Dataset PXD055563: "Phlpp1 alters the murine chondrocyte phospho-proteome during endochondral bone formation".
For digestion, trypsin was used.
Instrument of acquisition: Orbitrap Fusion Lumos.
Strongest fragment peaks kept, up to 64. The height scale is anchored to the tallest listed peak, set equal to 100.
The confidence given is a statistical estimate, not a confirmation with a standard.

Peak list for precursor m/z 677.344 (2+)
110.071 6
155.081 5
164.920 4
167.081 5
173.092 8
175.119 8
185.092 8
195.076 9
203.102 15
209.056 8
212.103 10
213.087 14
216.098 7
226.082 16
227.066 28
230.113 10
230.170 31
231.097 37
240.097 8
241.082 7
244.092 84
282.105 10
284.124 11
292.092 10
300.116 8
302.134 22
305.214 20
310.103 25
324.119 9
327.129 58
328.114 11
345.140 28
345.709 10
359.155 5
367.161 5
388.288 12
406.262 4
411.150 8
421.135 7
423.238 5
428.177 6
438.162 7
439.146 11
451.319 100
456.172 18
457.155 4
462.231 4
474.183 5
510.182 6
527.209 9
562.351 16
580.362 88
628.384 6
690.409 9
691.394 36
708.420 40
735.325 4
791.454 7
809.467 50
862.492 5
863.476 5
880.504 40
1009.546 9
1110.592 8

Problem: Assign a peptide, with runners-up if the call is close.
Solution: DQTEATQEK[+304.2071]
Confidence: 0.99

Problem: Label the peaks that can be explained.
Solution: internal AT-H2O (155.081) | internal AT (173.092) | internal TE-CO (203.102) | internal QT-H2O (212.103) | internal TE-H2O (213.087) | a2 (216.098) | b2-H2O (226.082) | b2-NH3 (227.066) | internal QT (230.113) | internal TE (231.097) | b2 (244.092) | internal TEA-H2O (284.124) | internal TEA (302.134) | intact tag (305.214) | b3-H2O (327.129) | b3-NH3 (328.114) | b3 (345.140) | internal QTE (359.155) | y1 (451.319) | b4-H2O (456.172) | b4-NH3 (457.155) | b4 (474.183) | b5-H2O (527.209) | y2-H2O (562.351) | y2 (580.362) | y3-H2O (690.409) | y3-NH3 (691.394) | y3 (708.420) | y4-H2O (791.454) | y4 (809.467) | y5-H2O (862.492) | y5-NH3 (863.476) | y5 (880.504) | y6 (1009.546) | y7 (1110.592)

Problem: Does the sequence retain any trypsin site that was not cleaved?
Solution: No missed sites.